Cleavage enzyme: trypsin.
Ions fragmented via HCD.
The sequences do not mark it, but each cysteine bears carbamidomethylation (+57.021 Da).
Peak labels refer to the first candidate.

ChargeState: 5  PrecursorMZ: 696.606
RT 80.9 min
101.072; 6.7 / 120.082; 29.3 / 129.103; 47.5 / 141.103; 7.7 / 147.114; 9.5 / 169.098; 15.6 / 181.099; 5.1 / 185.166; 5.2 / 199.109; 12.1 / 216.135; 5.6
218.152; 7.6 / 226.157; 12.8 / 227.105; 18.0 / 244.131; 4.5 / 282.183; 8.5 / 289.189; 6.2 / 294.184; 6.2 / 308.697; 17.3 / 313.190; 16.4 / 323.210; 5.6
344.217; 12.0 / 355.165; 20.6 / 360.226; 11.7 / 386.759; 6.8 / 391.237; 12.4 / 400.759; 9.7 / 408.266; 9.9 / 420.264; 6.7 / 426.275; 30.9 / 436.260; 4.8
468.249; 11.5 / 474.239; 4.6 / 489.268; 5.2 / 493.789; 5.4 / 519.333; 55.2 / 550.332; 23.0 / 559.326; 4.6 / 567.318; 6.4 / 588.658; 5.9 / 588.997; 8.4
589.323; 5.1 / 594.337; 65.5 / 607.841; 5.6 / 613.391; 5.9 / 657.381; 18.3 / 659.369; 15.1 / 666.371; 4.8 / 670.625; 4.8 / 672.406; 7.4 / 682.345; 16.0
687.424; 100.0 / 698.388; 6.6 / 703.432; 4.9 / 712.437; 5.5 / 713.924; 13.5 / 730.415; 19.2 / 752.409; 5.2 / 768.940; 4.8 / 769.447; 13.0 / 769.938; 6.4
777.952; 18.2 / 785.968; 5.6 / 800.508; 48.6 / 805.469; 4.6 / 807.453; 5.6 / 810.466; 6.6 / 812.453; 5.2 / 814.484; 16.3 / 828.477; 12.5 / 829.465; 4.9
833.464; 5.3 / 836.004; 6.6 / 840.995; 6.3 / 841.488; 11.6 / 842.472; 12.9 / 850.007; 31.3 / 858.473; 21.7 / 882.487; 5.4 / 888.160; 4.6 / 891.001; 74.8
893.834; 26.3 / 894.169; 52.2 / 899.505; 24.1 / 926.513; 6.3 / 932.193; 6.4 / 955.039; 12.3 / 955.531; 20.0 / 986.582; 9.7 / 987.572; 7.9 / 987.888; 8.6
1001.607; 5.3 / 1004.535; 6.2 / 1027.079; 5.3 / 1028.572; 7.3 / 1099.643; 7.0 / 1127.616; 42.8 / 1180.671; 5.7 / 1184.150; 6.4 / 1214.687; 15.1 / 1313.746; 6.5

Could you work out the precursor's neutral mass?
That works out to 3477.994 Da: (m/z − 1.00728) × 5.

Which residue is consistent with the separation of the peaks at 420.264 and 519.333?
The gap is 99.069, which matches valine (V), residue mass 99.068.

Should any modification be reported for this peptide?
None.

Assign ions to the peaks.
y1 = 147.114, y2 = 218.152, y3 = 289.189, y4 = 360.226, y5 = 489.268, y7 = 659.369, y8 = 730.415, y9 = 858.473, y10 = 986.582, y10++ = 493.789, y11 = 1099.643, y11++ = 550.332, y12 = 1214.687, y12++ = 607.841, y13 = 1313.746, y13++ = 657.381, y14++ = 713.924, y15++ = 777.952, y16++ = 842.472, y17++ = 891.001, y17+++ = 594.337, y18++ = 926.513, y19++ = 955.039, y20++ = 1028.572, y22++ = 1127.616, y23++ = 1184.150, y26+++ = 893.834, y29+++ = 987.572, b2 = 226.157, b3 = 323.210, b4 = 420.264, b5 = 519.333, b6++ = 308.697, b7 = 687.424, b7++ = 344.217, b8 = 800.508, b8++ = 400.759, b12++ = 613.391, b14++ = 712.437, b15++ = 785.968, b16++ = 814.484, b17++ = 850.007, b20++ = 1027.079, y1-H2O = 129.103, y15-H2O++ = 768.940, y15-NH3++ = 769.447, y16-H2O++ = 833.464, y17-NH3++ = 882.487, b14-H2O++ = 703.432, b17-H2O++ = 840.995, b17-NH3++ = 841.488, int(PA-CO) = 141.103, int(PA) = 169.098, int(PT-H2O) = 181.099, int(PT) = 199.109, int(SK) = 216.135, int(PE) = 227.105, int(PAL) = 282.183, int(PPV) = 294.184, int(PSK) = 313.190, int(PEQ) = 355.165, int(PPPV) = 391.237, int(LPSK) = 426.275, int(PEQL) = 468.249, int(PTFGA) = 474.239, int(PPPVPA) = 559.326, int(PEQLV) = 567.318, int(PEQLVD) = 682.345, imm Q = 101.072, imm F = 120.082, y26+++ isotope = 894.169

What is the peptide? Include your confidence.
KPPPVPALPSKLPTFGAPEQLVDLKQAGLEAAAK (99%)

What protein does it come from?
E3 ubiquitin/ISG15 ligase TRIM25 (TRIM25, Q14258), residues 392 to 425.